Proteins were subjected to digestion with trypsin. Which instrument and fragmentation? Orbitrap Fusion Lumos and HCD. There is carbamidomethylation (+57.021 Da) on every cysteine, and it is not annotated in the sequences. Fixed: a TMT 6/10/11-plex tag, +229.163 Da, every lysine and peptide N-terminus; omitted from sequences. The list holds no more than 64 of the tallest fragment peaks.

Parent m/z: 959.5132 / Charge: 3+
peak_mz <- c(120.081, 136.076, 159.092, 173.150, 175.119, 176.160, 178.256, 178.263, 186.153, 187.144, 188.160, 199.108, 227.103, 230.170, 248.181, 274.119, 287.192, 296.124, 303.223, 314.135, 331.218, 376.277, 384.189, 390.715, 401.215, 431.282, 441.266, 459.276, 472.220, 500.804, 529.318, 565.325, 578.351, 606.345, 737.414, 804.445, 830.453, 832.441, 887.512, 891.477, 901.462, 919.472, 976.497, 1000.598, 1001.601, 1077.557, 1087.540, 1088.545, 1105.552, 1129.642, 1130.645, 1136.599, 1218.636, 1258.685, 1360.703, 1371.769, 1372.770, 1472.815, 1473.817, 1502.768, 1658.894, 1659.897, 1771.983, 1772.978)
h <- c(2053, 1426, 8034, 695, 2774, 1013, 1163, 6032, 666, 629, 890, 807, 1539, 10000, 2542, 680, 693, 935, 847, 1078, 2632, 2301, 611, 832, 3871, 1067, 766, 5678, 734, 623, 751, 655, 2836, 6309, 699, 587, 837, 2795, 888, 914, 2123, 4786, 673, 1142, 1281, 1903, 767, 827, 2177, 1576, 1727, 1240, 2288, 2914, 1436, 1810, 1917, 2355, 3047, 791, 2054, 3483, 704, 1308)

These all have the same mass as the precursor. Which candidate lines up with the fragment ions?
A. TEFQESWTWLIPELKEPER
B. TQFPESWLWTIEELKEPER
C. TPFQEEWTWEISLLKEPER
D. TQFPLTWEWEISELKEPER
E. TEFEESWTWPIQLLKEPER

TQFPESWLWTIEELKEPER, candidate B.

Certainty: 0.99
Explained peaks:
175.119 → y1+
401.215 → y3+
887.512 → y5+
1000.598 → y6+
500.804 → y6++
1129.642 → y7+
565.325 → y7++
1258.685 → y8+
1371.769 → y9+
1472.815 → y10+
1658.894 → y11+
1771.983 → y12+
331.218 → b1+
459.276 → b2+
606.345 → b3+
832.441 → b5+
919.472 → b6+
1105.552 → b7+
1218.636 → b8+
384.189 → y3-NH3+
441.266 → b2-H2O+
901.462 → b6-H2O+
1087.540 → b7-H2O+
303.223 → a1+
431.282 → a2+
578.351 → a3+
804.445 → a5+
891.477 → a6+
1077.557 → a7+
199.108 → PE-CO internal
227.103 → PE internal
274.119 → SW internal
296.124 → PES-H2O internal
314.135 → PES internal
120.081 → immonium F
159.092 → immonium W
230.170 → whole tag
1001.601 → y6+ isotope
1088.545 → b7-H2O+ isotope
1130.645 → y7+ isotope
1372.770 → y9+ isotope
1473.817 → y10+ isotope
1659.897 → y11+ isotope
1772.978 → y12+ isotope